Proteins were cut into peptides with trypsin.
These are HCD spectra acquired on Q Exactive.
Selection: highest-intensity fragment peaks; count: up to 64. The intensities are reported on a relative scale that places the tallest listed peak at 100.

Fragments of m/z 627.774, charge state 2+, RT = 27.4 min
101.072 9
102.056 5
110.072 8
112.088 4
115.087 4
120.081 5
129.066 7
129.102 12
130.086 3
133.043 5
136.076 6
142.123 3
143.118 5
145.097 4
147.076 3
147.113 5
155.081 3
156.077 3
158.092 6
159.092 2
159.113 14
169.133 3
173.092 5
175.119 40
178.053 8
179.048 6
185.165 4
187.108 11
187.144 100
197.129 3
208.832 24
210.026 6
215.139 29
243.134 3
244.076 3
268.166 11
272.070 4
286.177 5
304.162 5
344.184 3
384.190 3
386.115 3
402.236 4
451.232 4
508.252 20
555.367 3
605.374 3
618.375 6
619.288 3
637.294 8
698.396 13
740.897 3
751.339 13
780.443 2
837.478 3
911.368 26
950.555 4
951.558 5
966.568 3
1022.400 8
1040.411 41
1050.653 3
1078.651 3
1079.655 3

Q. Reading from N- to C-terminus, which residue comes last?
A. R (arginine).

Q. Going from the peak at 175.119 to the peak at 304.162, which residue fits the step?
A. The gap amounts to 129.043; the matching residue is glutamate (E) at residue mass 129.043.

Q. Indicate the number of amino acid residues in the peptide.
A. Peptide length = 10 residues.

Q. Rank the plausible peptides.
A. TLEC[Carbamidomethyl]NEGFER
Posterior probability: 99%

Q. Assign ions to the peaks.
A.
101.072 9 ?
102.056 5 E immonium
110.072 8 ?
112.088 4 R-NH3 immonium
115.087 4 ?
120.081 5 F immonium
129.066 7 ?
129.102 12 ?
130.086 3 ?
133.043 5 C(cam) immonium
136.076 6 ?
142.123 3 ?
143.118 5 ?
145.097 4 ?
147.076 3 ?
147.113 5 ?
155.081 3 ?
156.077 3 ?
158.092 6 y1-NH3
159.092 2 ?
159.113 14 ?
169.133 3 ?
173.092 5 ?
175.119 40 y1
178.053 8 ?
179.048 6 ?
185.165 4 ?
187.108 11 ?
187.144 100 a2
197.129 3 b2-H2O
208.832 24 ?
210.026 6 ?
215.139 29 b2
243.134 3 int(LE)
244.076 3 ?
268.166 11 ?
272.070 4 ?
286.177 5 ?
304.162 5 y2
344.184 3 b3
384.190 3 ?
386.115 3 ?
402.236 4 ?
451.232 4 y3
508.252 20 y4
555.367 3 ?
605.374 3 ?
618.375 6 ?
619.288 3 y5-H2O
637.294 8 y5
698.396 13 ?
740.897 3 ?
751.339 13 y6
780.443 2 ?
837.478 3 ?
911.368 26 y7
950.555 4 ?
951.558 5 ?
966.568 3 ?
1022.400 8 y8-H2O
1040.411 41 y8
1050.653 3 ?
1078.651 3 ?
1079.655 3 ?

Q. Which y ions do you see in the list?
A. y1, y2, y3, y4, y5, y6, y7 and y8.

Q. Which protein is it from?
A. ANK_REP_REGION domain-containing protein (BOX15_Mlig001678g5, A0A267H5D2), residues 1444 to 1453; the same sequence is also encoded elsewhere (other genes: 3).

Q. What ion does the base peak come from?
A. The signal at m/z 187.144 is annotated a2: the first 2 residues (TL), charge 1+, minus CO.